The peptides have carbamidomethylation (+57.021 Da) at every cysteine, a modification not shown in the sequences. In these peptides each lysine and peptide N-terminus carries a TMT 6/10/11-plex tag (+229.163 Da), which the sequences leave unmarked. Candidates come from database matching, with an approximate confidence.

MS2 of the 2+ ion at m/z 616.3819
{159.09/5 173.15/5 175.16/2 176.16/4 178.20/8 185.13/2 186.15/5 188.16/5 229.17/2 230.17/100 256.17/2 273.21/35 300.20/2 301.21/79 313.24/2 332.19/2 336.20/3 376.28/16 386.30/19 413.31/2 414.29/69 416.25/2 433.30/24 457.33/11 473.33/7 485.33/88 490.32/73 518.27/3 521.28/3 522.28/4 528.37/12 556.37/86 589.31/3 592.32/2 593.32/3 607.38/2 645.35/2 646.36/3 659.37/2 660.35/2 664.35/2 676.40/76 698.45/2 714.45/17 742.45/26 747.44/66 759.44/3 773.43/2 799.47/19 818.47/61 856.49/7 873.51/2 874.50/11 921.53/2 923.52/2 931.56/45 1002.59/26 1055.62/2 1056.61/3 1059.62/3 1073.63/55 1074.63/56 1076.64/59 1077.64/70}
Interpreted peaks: y1 +K 376.28, y2 +G 433.30, y3 +G 490.32, y4 +W 676.40, y5 +A 747.44, y6 +A 818.47, y7 +L 931.56, b1 +A 301.21, b2 +L 414.29, b3 +A 485.33, b4 +A 556.37, b5 +W 742.45, b6 +G 799.47, b7 +G 856.49, y4-NH3 659.37, a1 273.21, a2 386.30, a3 457.33, a4 528.37, a5 714.45, prec-H2O^2 607.38, int LA 185.13, int LAA 256.17, immonium W 159.09, tag ion 230.17
Potential peptides:
1. ALAAWGGK | very high, 99%
Elemental formula: C52[13C]8H96N12[15N]2O13
Calculated mass: 1230.7490 Da
Protein's organism: Mus musculus
Peptide ends: one end was not made by the enzyme
Residues whose order the peaks leave open: none

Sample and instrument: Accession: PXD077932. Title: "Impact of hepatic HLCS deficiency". Organism of origin: Mus musculus. Experimental condition: run type: fraction series; material: liver; genotype: Hlcs floxed; time: 24 h fasted; tmt mix: eGFP-injected control and iCre-injected Hlcs liver knockout; fraction: 12. Digestion was done with trypsin. Spectra from Orbitrap Fusion Lumos, fragmentation method HCD.